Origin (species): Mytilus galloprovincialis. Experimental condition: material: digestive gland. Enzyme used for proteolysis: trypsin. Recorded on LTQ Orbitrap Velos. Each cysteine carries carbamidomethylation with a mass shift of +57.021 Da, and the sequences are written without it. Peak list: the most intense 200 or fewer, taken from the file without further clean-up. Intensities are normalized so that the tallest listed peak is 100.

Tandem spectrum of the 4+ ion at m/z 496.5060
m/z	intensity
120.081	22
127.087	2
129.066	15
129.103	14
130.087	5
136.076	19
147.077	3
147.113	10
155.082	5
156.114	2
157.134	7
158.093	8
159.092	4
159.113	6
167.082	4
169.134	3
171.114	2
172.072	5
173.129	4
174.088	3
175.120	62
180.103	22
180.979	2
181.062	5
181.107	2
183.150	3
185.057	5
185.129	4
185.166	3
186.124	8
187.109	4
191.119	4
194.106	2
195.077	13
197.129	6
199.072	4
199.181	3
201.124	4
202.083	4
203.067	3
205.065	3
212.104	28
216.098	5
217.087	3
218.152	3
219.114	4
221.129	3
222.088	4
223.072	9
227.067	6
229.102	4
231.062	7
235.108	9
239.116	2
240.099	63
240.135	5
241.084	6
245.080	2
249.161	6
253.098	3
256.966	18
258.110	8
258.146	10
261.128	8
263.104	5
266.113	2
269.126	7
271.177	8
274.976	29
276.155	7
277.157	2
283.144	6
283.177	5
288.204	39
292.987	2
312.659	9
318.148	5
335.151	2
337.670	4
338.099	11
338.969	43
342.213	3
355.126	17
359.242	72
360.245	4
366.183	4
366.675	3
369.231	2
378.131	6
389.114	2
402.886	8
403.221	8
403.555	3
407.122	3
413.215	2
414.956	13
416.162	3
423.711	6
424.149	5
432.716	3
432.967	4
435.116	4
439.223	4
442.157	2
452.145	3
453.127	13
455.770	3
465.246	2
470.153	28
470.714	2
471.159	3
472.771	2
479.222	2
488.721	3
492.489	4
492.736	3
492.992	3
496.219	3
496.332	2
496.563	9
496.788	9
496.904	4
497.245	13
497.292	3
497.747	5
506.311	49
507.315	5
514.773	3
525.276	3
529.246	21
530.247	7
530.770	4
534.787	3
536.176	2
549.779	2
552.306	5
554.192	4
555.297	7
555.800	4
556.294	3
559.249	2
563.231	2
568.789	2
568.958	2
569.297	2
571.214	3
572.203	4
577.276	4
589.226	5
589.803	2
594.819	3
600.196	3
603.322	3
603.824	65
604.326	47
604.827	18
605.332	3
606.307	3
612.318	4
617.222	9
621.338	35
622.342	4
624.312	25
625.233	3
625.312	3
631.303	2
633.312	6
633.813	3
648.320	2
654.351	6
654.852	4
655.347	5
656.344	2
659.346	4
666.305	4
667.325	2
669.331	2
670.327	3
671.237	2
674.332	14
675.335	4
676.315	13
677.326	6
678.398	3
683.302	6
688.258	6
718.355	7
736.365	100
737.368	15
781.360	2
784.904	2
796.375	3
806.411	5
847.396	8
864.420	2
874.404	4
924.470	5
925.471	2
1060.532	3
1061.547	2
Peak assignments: y1 (147.11), y2 (276.16), y3 (439.22), y4 (552.31), y5 (667.33), y6 (796.38), y7 (924.47), y9^2+ (555.30), y10^2+ (603.82), y10^3+ (402.89), y11^2+ (654.35), y13^2+ (784.90), b2 (261.13), b3 (318.15), b5 (529.25), b6 (676.32), b8 (874.40), y1-18 (129.10), y1-17 (130.09), y2-18 (258.15), y10-18^2+ (594.82), b2-64 (197.13), b5-64 (465.25), b6-64 (612.32), a6 (648.32), imm(F) (120.08), imm(Y) (136.08), y2 13C (277.16), y10^3+ 13C (403.22), y10^3+ 13C2 (403.56), b5 13C (530.25), y9^2+ 13C (555.80), y10^2+ 13C (604.33), y10^2+ 13C2 (604.83), y10^2+ 13C3 (605.33), y11^2+ 13C (654.85), y7 13C (925.47)
Putative IDs:
1) IM(ox)GPNFTPGKKEDLYEK: 99%
Modified residues: oxidation on M2 | Monoisotopic mass: 1981.9819 Da | Share of listed intensity explained: 22% | Bond coverage: 14 of 16 | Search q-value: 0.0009 | From protein: Elongation factor 2 (MGAL_10B026869, A0A8B6EYD8) | Location: 413-429